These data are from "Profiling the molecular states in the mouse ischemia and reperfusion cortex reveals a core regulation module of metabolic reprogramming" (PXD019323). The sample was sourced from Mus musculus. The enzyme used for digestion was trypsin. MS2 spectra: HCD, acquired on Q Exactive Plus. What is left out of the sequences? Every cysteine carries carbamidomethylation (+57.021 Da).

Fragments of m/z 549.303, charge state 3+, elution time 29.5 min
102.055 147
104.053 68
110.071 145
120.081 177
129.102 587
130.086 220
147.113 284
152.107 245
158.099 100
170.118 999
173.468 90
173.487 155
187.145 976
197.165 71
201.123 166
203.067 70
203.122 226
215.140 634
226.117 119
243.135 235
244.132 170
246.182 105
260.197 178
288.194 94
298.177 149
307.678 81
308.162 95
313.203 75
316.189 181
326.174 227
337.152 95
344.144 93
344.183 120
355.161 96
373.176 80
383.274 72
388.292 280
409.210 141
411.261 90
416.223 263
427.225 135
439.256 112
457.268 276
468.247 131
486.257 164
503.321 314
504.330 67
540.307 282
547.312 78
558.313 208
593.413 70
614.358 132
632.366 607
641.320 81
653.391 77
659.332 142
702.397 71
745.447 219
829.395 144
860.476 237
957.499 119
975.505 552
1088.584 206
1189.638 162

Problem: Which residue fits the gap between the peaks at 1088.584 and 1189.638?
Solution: Spacing 101.054 -> threonine (T), residue mass 101.048.

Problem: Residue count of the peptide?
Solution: 13 amino acid residues.

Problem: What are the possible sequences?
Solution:
#1 LEK(hib)TIDDLEDKLK	90%

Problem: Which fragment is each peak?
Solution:
* 102.055 = imm E
* 129.102 = y1-H2O
* 130.086 = y1-NH3
* 147.113 = y1
* 215.140 = a2
* 243.135 = b2
* 244.132 = internal-DK
* 260.197 = y2
* 288.194 = internal-K(hib)T-CO
* 298.177 = internal-K(hib)T-H2O
* 307.678 = y5-H2O++
* 316.189 = internal-K(hib)T
* 326.174 = internal-EK(hib)-H2O
* 344.144 = internal-IDD
* 344.183 = internal-EK(hib)
* 355.161 = internal-EDK-H2O
* 373.176 = internal-EDK
* 388.292 = y3
* 439.256 = b3-H2O
* 457.268 = b3
* 486.257 = internal-LEDK
* 503.321 = y4
* 540.307 = b4-H2O
* 558.313 = b4
* 614.358 = y5-H2O
* 632.366 = y5
* 653.391 = b5-H2O
* 702.397 = y11++
* 745.447 = y6
* 860.476 = y7
* 957.499 = y8-H2O
* 975.505 = y8
* 1088.584 = y9
* 1189.638 = y10

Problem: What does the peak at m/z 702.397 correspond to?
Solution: m/z 702.397 = y11++; the last 11 residues (KTIDDLEDKLK), charge 2+.

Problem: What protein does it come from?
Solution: Tropomyosin 3, related sequence 7 (Tpm3-rs7, D3Z2H9), residues 213 to 225 (other genes whose proteins hold it: 1).

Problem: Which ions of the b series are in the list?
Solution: b2, b3 and b4.